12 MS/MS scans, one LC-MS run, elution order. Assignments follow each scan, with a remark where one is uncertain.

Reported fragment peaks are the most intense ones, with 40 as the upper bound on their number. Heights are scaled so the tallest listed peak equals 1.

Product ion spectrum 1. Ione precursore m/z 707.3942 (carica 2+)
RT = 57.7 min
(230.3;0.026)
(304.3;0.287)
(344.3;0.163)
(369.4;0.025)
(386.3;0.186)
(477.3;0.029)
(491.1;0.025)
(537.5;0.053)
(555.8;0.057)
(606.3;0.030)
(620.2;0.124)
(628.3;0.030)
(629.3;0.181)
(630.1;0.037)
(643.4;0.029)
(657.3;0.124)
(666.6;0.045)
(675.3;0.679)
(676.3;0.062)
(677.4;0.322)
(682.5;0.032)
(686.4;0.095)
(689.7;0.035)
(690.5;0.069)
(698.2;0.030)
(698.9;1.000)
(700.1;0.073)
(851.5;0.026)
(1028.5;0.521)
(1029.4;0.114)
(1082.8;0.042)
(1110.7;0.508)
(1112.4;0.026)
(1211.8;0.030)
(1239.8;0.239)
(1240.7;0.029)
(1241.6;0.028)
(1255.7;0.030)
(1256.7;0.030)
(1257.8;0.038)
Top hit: [TMT6plex]-RPAQWIEER
Confidence in the match: 0.55
Runners-up: none found
Peak assignments:
(230.3;0.026) none
(304.3;0.287) y2+
(344.3;0.163) none
(369.4;0.025) none
(386.3;0.186) b1+
(477.3;0.029) none
(491.1;0.025) none
(537.5;0.053) b3-NH3+
(555.8;0.057) none
(606.3;0.030) none
(620.2;0.124) b8++
(628.3;0.030) none
(629.3;0.181) none
(630.1;0.037) none
(643.4;0.029) none
(657.3;0.124) none
(666.6;0.045) none
(675.3;0.679) none
(676.3;0.062) none
(677.4;0.322) none
(682.5;0.032) b4+
(686.4;0.095) none
(689.7;0.035) none
(690.5;0.069) none
(698.2;0.030) none
(698.9;1.000) parent-H2O++
(700.1;0.073) none
(851.5;0.026) b5-NH3+
(1028.5;0.521) y8+
(1029.4;0.114) y8+ isotope
(1082.8;0.042) a7+
(1110.7;0.508) b7+
(1112.4;0.026) none
(1211.8;0.030) a8+
(1239.8;0.239) b8+
(1240.7;0.029) b8+ isotope
(1241.6;0.028) none
(1255.7;0.030) none
(1256.7;0.030) none
(1257.8;0.038) none

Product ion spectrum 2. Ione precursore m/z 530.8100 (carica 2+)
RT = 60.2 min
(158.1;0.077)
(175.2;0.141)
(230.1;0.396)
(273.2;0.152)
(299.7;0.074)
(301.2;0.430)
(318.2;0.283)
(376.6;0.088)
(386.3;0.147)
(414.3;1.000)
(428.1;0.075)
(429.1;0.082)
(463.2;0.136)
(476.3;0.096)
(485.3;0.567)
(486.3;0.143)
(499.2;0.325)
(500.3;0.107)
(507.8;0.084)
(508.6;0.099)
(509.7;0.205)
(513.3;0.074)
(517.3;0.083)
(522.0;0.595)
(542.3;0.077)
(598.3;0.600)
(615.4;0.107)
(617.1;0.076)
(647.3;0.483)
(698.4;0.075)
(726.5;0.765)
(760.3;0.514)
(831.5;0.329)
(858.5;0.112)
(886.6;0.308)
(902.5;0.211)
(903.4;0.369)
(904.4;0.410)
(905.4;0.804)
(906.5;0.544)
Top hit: [TMT6plex]-ALLAQC[Carbamidomethyl]R
Confidence in the match: 0.80
Runners-up: none found
Peak assignments:
(158.1;0.077) y1-NH3+
(175.2;0.141) y1+
(230.1;0.396) none
(273.2;0.152) a1+
(299.7;0.074) none
(301.2;0.430) b1+
(318.2;0.283) y2-NH3+
(376.6;0.088) none
(386.3;0.147) a2+
(414.3;1.000) b2+
(428.1;0.075) none
(429.1;0.082) none
(463.2;0.136) y3+
(476.3;0.096) none
(485.3;0.567) none
(486.3;0.143) none
(499.2;0.325) none
(500.3;0.107) none
(507.8;0.084) none
(508.6;0.099) none
(509.7;0.205) none
(513.3;0.074) none
(517.3;0.083) y4-NH3+
(522.0;0.595) parent-H2O++
(542.3;0.077) none
(598.3;0.600) b4+
(615.4;0.107) none
(617.1;0.076) none
(647.3;0.483) y5+
(698.4;0.075) a5+
(726.5;0.765) b5+
(760.3;0.514) y6+
(831.5;0.329) none
(858.5;0.112) a6+
(886.6;0.308) b6+
(902.5;0.211) none
(903.4;0.369) none
(904.4;0.410) none
(905.4;0.804) none
(906.5;0.544) none

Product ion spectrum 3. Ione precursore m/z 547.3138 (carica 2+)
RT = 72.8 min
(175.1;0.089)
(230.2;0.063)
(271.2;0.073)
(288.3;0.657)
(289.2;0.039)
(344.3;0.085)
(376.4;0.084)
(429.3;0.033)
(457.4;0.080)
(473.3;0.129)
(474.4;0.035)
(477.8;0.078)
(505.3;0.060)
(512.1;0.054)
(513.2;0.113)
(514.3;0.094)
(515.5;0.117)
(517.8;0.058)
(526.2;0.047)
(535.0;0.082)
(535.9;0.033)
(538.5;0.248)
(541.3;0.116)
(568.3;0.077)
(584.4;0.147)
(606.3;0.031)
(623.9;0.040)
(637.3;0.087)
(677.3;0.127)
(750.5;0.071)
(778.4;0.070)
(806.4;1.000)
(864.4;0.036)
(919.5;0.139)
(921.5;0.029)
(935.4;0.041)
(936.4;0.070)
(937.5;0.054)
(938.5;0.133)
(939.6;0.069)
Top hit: [TMT6plex]-NIGYELR
Confidence in the match: 0.85
Runners-up: none found
Elemental formula: C46[13C]4H81N12[15N]O14
Calculated monoisotopic mass: 1092.6130 Da
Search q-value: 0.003
Source protein: Pyrophosphate--fructose 6-phosphate 1-phosphotransferase (PAPYR_9092, A0ABQ8UDD2)
Protein's organism: Paratrimastix pyriformis
Peak assignments:
(175.1;0.089) y1+
(230.2;0.063) none
(271.2;0.073) y2-NH3+
(288.3;0.657) y2+
(289.2;0.039) none
(344.3;0.085) b1+
(376.4;0.084) none
(429.3;0.033) a2+
(457.4;0.080) b2+
(473.3;0.129) none
(474.4;0.035) none
(477.8;0.078) none
(505.3;0.060) none
(512.1;0.054) none
(513.2;0.113) none
(514.3;0.094) b3+
(515.5;0.117) none
(517.8;0.058) none
(526.2;0.047) none
(535.0;0.082) none
(535.9;0.033) none
(538.5;0.248) parent-H2O++
(541.3;0.116) none
(568.3;0.077) none
(584.4;0.147) none
(606.3;0.031) none
(623.9;0.040) none
(637.3;0.087) y5+
(677.3;0.127) b4+
(750.5;0.071) y6+
(778.4;0.070) a5+
(806.4;1.000) b5+
(864.4;0.036) none
(919.5;0.139) b6+
(921.5;0.029) none
(935.4;0.041) none
(936.4;0.070) none
(937.5;0.054) none
(938.5;0.133) none
(939.6;0.069) none

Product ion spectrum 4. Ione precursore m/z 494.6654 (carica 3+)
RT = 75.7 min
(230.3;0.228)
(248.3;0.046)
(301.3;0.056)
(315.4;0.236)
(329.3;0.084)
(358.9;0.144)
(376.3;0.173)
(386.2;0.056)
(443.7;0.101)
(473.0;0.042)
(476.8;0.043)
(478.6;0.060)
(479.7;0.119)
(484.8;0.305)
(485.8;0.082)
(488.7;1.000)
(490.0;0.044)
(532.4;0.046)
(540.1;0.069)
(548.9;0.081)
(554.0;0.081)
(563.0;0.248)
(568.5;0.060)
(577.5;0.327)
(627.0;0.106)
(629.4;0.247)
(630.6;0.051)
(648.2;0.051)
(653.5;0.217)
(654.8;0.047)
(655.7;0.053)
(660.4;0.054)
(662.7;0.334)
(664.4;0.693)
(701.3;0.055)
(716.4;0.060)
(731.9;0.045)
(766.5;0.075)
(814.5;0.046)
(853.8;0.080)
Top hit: no reliable match

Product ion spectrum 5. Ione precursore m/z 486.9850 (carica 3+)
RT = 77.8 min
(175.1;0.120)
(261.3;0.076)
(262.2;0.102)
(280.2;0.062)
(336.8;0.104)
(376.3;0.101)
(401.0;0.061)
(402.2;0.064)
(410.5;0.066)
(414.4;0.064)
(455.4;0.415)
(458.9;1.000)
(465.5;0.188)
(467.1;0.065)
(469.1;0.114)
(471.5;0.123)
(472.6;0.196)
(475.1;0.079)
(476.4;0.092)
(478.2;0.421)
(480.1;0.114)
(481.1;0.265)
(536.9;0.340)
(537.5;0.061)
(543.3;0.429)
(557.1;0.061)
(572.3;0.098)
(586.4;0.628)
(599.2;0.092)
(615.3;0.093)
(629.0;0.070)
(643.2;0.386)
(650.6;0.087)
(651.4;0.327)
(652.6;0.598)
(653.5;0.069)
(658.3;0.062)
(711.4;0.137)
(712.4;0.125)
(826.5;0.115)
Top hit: [TMT6plex]-K[TMT6plex]LTDVGVIR
Confidence in the match: 0.75
Runners-up: none found
Peak assignments:
(175.1;0.120) y1+
(261.3;0.076) none
(262.2;0.102) none
(280.2;0.062) none
(336.8;0.104) none
(376.3;0.101) none
(401.0;0.061) none
(402.2;0.064) none
(410.5;0.066) none
(414.4;0.064) none
(455.4;0.415) none
(458.9;1.000) b4++
(465.5;0.188) none
(467.1;0.065) none
(469.1;0.114) none
(471.5;0.123) none
(472.6;0.196) none
(475.1;0.079) none
(476.4;0.092) none
(478.2;0.421) none
(480.1;0.114) none
(481.1;0.265) parent-H2O+++
(536.9;0.340) b6++
(537.5;0.061) none
(543.3;0.429) y5+
(557.1;0.061) none
(572.3;0.098) none
(586.4;0.628) b7++
(599.2;0.092) none
(615.3;0.093) none
(629.0;0.070) none
(643.2;0.386) b8++
(650.6;0.087) none
(651.4;0.327) none
(652.6;0.598) none
(653.5;0.069) none
(658.3;0.062) y6+
(711.4;0.137) none
(712.4;0.125) none
(826.5;0.115) none

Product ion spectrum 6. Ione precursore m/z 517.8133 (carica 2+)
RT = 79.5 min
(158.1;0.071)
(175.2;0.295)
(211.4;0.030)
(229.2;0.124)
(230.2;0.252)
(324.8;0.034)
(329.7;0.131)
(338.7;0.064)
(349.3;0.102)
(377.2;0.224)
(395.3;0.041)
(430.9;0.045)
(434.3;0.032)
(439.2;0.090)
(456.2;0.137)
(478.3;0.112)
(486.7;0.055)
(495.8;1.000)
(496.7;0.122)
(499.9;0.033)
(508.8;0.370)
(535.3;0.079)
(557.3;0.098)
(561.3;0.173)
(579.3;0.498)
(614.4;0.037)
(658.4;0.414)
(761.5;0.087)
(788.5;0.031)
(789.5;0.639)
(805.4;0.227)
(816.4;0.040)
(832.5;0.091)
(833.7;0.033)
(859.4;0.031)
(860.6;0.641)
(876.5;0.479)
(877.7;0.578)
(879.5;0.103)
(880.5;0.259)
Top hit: [TMT6plex]-FTTPLAR
Confidence in the match: 0.85
Runners-up: none found
Elemental formula: C45[13C]4H80N11[15N]O12
Calculated monoisotopic mass: 1033.6123 Da
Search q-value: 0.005
Source protein: Dolichyl-diphosphooligosaccharide--protein glycosyltransferase subunit 1 (PAPYR_1777, A0ABQ8UTC9)
Protein's organism: Paratrimastix pyriformis
Peak assignments:
(158.1;0.071) y1-NH3+
(175.2;0.295) y1+
(211.4;0.030) none
(229.2;0.124) none
(230.2;0.252) none
(324.8;0.034) none
(329.7;0.131) y6++
(338.7;0.064) none
(349.3;0.102) a1+
(377.2;0.224) b1+
(395.3;0.041) none
(430.9;0.045) none
(434.3;0.032) none
(439.2;0.090) y4-NH3+
(456.2;0.137) y4+
(478.3;0.112) b2+
(486.7;0.055) none
(495.8;1.000) none
(496.7;0.122) none
(499.9;0.033) none
(508.8;0.370) parent-H2O++
(535.3;0.079) none
(557.3;0.098) y5+
(561.3;0.173) b3-H2O+
(579.3;0.498) b3+
(614.4;0.037) none
(658.4;0.414) y6+
(761.5;0.087) a5+
(788.5;0.031) none
(789.5;0.639) b5+
(805.4;0.227) none
(816.4;0.040) none
(832.5;0.091) a6+
(833.7;0.033) none
(859.4;0.031) none
(860.6;0.641) b6+
(876.5;0.479) none
(877.7;0.578) none
(879.5;0.103) none
(880.5;0.259) none

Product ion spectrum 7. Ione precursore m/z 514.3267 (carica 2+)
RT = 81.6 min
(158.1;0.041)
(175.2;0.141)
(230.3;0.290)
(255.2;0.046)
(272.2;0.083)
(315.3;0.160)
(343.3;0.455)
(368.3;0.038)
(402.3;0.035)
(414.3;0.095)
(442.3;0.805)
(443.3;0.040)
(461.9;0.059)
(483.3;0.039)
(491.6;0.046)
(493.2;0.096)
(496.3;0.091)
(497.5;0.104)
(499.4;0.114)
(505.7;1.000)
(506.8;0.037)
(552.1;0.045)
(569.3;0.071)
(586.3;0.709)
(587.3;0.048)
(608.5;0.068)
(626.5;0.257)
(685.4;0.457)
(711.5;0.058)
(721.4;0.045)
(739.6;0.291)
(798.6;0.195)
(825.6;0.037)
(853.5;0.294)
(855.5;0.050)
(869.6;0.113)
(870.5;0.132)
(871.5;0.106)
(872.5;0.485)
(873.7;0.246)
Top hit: [TMT6plex]-LVPSLNR
Confidence in the match: 0.80
Runners-up: none found
Peak assignments:
(158.1;0.041) y1-NH3+
(175.2;0.141) y1+
(230.3;0.290) none
(255.2;0.046) none
(272.2;0.083) y2-NH3+
(315.3;0.160) a1+
(343.3;0.455) b1+
(368.3;0.038) none
(402.3;0.035) y3+
(414.3;0.095) a2+
(442.3;0.805) b2+
(443.3;0.040) b2+ isotope
(461.9;0.059) none
(483.3;0.039) none
(491.6;0.046) none
(493.2;0.096) none
(496.3;0.091) none
(497.5;0.104) none
(499.4;0.114) none
(505.7;1.000) parent-H2O++
(506.8;0.037) none
(552.1;0.045) none
(569.3;0.071) y5-NH3+
(586.3;0.709) y5+
(587.3;0.048) y5+ isotope
(608.5;0.068) b4-H2O+
(626.5;0.257) b4+
(685.4;0.457) y6+
(711.5;0.058) a5+
(721.4;0.045) b5-H2O+
(739.6;0.291) b5+
(798.6;0.195) none
(825.6;0.037) a6+
(853.5;0.294) b6+
(855.5;0.050) none
(869.6;0.113) none
(870.5;0.132) none
(871.5;0.106) none
(872.5;0.485) none
(873.7;0.246) none

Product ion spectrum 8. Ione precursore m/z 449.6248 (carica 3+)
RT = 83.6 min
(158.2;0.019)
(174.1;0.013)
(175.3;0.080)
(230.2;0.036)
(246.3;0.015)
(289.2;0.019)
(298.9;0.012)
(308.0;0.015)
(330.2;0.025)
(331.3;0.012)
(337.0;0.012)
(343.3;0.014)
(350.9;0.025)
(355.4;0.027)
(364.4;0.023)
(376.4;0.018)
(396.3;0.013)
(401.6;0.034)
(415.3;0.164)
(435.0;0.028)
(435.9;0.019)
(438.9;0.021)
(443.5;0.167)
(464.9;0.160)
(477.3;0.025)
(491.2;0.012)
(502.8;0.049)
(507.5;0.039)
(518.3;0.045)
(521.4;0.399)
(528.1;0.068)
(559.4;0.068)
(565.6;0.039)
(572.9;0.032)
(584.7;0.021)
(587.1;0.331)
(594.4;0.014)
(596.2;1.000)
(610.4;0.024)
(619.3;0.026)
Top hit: [TMT6plex]-LK[TMT6plex]EVLMR
Confidence in the match: 0.85
Runners-up: none found
Elemental formula: C55[13C]8H113N13[15N]2O14S
Calculated monoisotopic mass: 1345.8521 Da
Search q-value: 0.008
Source protein: Uncharacterized protein (PAPYR_7483, A0ABQ8UD57)
Protein's organism: Paratrimastix pyriformis
Peak assignments:
(158.2;0.019) none
(174.1;0.013) none
(175.3;0.080) y1+
(230.2;0.036) none
(246.3;0.015) none
(289.2;0.019) none
(298.9;0.012) none
(308.0;0.015) none
(330.2;0.025) none
(331.3;0.012) none
(337.0;0.012) none
(343.3;0.014) none
(350.9;0.025) b2++
(355.4;0.027) none
(364.4;0.023) none
(376.4;0.018) none
(396.3;0.013) none
(401.6;0.034) none
(415.3;0.164) b3++
(435.0;0.028) none
(435.9;0.019) none
(438.9;0.021) none
(443.5;0.167) parent-H2O+++
(464.9;0.160) b4++
(477.3;0.025) none
(491.2;0.012) none
(502.8;0.049) y6++
(507.5;0.039) none
(518.3;0.045) y4+
(521.4;0.399) b5++
(528.1;0.068) none
(559.4;0.068) none
(565.6;0.039) none
(572.9;0.032) none
(584.7;0.021) none
(587.1;0.331) b6++
(594.4;0.014) none
(596.2;1.000) none
(610.4;0.024) none
(619.3;0.026) none

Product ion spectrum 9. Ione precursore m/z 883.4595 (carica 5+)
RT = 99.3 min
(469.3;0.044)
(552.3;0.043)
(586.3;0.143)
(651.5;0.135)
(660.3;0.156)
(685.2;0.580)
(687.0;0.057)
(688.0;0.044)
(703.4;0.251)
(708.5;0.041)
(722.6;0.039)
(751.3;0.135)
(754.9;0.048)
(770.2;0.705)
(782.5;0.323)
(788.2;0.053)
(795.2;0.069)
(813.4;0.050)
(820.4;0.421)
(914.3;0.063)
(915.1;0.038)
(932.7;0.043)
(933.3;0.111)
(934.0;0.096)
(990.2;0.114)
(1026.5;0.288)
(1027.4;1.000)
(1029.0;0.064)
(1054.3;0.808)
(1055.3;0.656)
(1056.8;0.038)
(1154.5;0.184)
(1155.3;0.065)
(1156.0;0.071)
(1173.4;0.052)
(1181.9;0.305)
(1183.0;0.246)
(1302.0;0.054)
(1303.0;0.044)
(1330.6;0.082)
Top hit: [TMT6plex]-K[TMT6plex]EESESEDDMPELEPSAPGAAPASGAAPSAAELK[TMT6plex]K[TMT6plex]
Confidence in the match: 0.90
Runners-up: none found
Elemental formula: C178[13C]16H314N42[15N]4O67S
Calculated monoisotopic mass: 4412.2716 Da
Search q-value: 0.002
Source protein: Nascent polypeptide-associated complex subunit alpha (PAPYR_5623, A0ABQ8UHE0)
Protein's organism: Paratrimastix pyriformis
Peak assignments:
(469.3;0.044) none
(552.3;0.043) none
(586.3;0.143) none
(651.5;0.135) y8++
(660.3;0.156) none
(685.2;0.580) y18+++
(687.0;0.057) y9++
(688.0;0.044) none
(703.4;0.251) none
(708.5;0.041) y19+++
(722.6;0.039) y10++
(751.3;0.135) y11++
(754.9;0.048) none
(770.2;0.705) y21+++
(782.5;0.323) none
(788.2;0.053) none
(795.2;0.069) none
(813.4;0.050) none
(820.4;0.421) b10++
(914.3;0.063) y15++
(915.1;0.038) none
(932.7;0.043) b4+
(933.3;0.111) b12++
(934.0;0.096) none
(990.2;0.114) none
(1026.5;0.288) y18++
(1027.4;1.000) none
(1029.0;0.064) none
(1054.3;0.808) b14++
(1055.3;0.656) none
(1056.8;0.038) none
(1154.5;0.184) y21++
(1155.3;0.065) none
(1156.0;0.071) none
(1173.4;0.052) none
(1181.9;0.305) b17++
(1183.0;0.246) none
(1302.0;0.054) y8+
(1303.0;0.044) y8+ isotope
(1330.6;0.082) y24-H2O++

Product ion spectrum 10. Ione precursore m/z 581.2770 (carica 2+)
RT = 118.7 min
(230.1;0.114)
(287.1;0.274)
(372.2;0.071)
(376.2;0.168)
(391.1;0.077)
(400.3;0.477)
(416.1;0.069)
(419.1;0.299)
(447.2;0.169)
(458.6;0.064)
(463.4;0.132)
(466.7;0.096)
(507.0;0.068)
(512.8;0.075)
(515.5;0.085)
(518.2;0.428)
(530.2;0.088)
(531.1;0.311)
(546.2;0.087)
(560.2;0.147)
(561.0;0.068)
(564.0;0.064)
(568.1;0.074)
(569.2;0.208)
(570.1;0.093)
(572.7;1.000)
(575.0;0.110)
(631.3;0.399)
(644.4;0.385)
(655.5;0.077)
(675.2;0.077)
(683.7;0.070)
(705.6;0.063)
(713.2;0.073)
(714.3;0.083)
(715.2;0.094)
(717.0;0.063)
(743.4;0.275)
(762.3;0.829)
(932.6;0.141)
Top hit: [TMT6plex]-C[Carbamidomethyl]GQGHMSR
Confidence in the match: 0.25
Runners-up: none found
Peak assignments:
(230.1;0.114) none
(287.1;0.274) none
(372.2;0.071) none
(376.2;0.168) none
(391.1;0.077) none
(400.3;0.477) none
(416.1;0.069) none
(419.1;0.299) a2+
(447.2;0.169) b2+
(458.6;0.064) none
(463.4;0.132) none
(466.7;0.096) none
(507.0;0.068) none
(512.8;0.075) none
(515.5;0.085) none
(518.2;0.428) none
(530.2;0.088) y4+
(531.1;0.311) none
(546.2;0.087) none
(560.2;0.147) none
(561.0;0.068) none
(564.0;0.064) none
(568.1;0.074) none
(569.2;0.208) y5-H2O+
(570.1;0.093) y5-H2O+ isotope
(572.7;1.000) parent-H2O++
(575.0;0.110) b3+
(631.3;0.399) none
(644.4;0.385) none
(655.5;0.077) none
(675.2;0.077) none
(683.7;0.070) none
(705.6;0.063) none
(713.2;0.073) none
(714.3;0.083) none
(715.2;0.094) y6+
(717.0;0.063) none
(743.4;0.275) none
(762.3;0.829) none
(932.6;0.141) none

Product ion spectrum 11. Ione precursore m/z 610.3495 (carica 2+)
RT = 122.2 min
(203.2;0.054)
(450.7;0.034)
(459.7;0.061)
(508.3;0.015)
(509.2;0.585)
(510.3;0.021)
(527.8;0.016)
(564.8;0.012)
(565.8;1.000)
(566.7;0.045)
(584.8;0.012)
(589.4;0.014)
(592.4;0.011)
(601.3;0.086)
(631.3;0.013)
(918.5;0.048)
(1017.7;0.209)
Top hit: none found

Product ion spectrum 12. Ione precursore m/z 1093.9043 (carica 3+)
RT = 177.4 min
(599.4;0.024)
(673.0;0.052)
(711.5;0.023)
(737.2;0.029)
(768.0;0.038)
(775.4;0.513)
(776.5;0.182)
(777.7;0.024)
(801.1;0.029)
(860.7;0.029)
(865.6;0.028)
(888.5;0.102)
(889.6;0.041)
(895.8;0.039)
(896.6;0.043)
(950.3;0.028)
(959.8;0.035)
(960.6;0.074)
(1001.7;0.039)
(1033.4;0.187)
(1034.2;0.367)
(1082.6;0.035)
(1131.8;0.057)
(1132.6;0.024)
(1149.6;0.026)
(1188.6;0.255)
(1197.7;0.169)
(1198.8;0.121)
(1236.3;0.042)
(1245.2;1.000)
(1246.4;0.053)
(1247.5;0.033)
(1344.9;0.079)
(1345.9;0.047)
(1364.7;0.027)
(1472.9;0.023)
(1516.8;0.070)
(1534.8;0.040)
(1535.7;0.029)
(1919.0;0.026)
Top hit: not identified

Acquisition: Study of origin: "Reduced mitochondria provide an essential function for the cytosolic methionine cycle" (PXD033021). The origin of the sample is Paratrimastix pyriformis. The sample: material: cells; tmt channels: differential centrifugation subcellular fractions (LOPIT). Protease: trypsin. Precursors were fragmented using CID; instrument: Orbitrap Fusion. Fragment tolerance: 0.5 m/z.